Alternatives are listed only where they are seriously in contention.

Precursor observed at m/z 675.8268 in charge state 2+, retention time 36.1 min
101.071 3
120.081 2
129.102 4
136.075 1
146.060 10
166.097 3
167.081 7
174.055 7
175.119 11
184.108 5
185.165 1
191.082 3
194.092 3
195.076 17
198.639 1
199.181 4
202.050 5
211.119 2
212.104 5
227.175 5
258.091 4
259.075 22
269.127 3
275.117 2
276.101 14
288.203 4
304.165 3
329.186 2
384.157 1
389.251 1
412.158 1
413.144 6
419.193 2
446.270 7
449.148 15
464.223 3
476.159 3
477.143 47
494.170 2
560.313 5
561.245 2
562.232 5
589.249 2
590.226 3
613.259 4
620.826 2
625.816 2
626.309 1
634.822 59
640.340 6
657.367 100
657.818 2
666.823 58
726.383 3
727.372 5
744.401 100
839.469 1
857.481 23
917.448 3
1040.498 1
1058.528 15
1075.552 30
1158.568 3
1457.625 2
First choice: QM(ox)W(diox)LSPNGTIR
Reliability: good
Modified residues: oxidation on M2 and dioxidation on W3
Monoisotopic mass: 1349.6398 Da
Cleavages seen: 9 of 10
From protein: Isocitrate dehydrogenase [NADP] (SMACR_06282, A0A8S8ZWI8)
Protein positions: 142-152
Species: Sordaria macrospora
Neutral mass: 1349.639 Da
Annotation:
* 101.071 = a1
* 175.119 = y1
* 212.104 = b2-CH4SO
* 258.091 = b2-H2O
* 259.075 = b2-NH3
* 276.101 = b2
* 288.203 = y2
* 329.186 = y6^2
* 389.251 = y3
* 419.193 = int(W(diox)LS)
* 446.270 = y4
* 476.159 = b3-H2O
* 477.143 = b3-NH3
* 494.170 = b3
* 560.313 = y5
* 589.249 = b4-H2O
* 590.226 = b4-NH3
* 640.340 = y6-NH3
* 657.367 = y6
* 666.823 = precursor-H2O^2
* 726.383 = y7-H2O
* 727.372 = y7-NH3
* 744.401 = y7
* 839.469 = y8-H2O
* 857.481 = y8
* 1058.528 = y9-NH3
* 1075.552 = y9

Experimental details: The sample was taken from Sordaria macrospora. Experimental condition: strain: R19027 (wild type); genotype: wild type; genome: PRJNA391581; material: mycelium; time: 7 days; medium: BMM liquid medium; method: trypsin digestion, pH 8. The peptides result from digestion with trypsin.